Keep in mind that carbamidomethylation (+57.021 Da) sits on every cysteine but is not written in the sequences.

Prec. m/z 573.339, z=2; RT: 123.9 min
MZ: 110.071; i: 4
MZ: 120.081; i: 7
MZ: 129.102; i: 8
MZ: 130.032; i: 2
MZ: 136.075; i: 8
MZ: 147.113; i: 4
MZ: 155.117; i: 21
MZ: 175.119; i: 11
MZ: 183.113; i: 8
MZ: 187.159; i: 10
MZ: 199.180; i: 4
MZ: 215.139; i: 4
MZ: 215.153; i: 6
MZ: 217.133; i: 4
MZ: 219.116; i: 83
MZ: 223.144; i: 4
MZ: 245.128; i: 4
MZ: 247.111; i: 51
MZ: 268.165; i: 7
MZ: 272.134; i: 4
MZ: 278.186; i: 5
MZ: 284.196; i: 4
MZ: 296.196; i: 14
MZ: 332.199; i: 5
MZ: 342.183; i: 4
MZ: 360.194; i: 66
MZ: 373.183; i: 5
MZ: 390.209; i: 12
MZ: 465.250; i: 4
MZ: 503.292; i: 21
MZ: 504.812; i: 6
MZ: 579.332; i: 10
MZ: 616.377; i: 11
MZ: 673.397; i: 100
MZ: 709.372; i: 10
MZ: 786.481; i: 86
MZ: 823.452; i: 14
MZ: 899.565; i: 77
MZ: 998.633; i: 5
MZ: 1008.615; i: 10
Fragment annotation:
- 175.12: y1
- 183.11: b2-CH4SO
- 215.14: internal IT
- 219.12: a2
- 247.11: b2
- 272.13: y2-NH3
- 284.20: internal LLG
- 296.20: b3-CH4SO
- 332.20: a3
- 342.18: b3-H2O
- 360.19: b3
- 373.18: y3-NH3
- 390.21: y3
- 503.29: y4
- 616.38: y5
- 673.40: y6
- 786.48: y7
- 899.57: y8
- 998.63: y9
Interpretation: M(+15.99)VLLGIITNR
Chance of being right: 99%
Elemental formula: C50H92N14O14S
Matched intensity: 79%
Bond coverage: 8 of 9
Residues whose order the peaks leave open: T8-N9

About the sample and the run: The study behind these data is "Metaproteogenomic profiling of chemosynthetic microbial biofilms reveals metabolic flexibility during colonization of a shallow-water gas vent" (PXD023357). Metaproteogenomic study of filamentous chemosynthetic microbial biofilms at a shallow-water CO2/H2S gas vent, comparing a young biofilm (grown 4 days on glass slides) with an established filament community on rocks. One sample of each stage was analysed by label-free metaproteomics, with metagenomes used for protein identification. Sample details: organism: microbial mat metagenome (Epsilon- and Gammaproteobacteria); material: filamentous microbial biofilm; setting: shallow-water marine gas vent, about 3 m depth; extract: total protein, Laemmli buffer and urea, in-gel trypsin digest; method: label-free nanoLC-MS/MS, C18, Q Exactive HF, data-dependent acquisition. Proteins were subjected to digestion with trypsin.